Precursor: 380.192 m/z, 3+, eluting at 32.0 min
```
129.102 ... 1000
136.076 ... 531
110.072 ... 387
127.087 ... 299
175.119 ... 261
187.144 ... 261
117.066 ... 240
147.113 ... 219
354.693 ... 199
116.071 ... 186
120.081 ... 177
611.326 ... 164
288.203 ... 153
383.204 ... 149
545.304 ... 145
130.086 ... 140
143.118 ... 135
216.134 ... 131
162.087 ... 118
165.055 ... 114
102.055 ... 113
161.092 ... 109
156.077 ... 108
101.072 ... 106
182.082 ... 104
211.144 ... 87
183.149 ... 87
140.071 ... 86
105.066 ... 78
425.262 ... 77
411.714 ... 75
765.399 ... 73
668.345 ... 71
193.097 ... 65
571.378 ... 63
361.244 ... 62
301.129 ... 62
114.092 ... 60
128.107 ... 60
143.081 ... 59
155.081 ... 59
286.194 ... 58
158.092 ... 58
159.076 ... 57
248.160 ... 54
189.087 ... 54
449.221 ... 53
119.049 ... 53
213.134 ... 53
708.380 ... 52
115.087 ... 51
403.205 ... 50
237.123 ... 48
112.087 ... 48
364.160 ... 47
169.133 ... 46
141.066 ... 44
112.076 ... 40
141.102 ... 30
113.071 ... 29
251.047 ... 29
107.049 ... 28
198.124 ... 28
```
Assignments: 101.072 [immonium Q], 102.055 [immonium E], 110.072 [immonium H], 112.087 [immonium R-NH3], 117.066 [a1], 158.092 [y1-NH3], 175.119 [y1], 213.134 [y3²⁺], 288.203 [y2], 354.693 [y6²⁺], 383.204 [y7²⁺], 425.262 [y3], 611.326 [y5], 708.380 [y6], 765.399 [y7]
Interpretation: [Carbamidomethyl]-SQTGPGEHLR (leaning)
Neutral mass: 1137.554 Da

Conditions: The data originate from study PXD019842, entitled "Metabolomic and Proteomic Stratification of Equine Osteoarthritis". Species sampled: Equus caballus. Proteolysis was carried out with trypsin. Measurements were performed with Q Exactive as the instrument.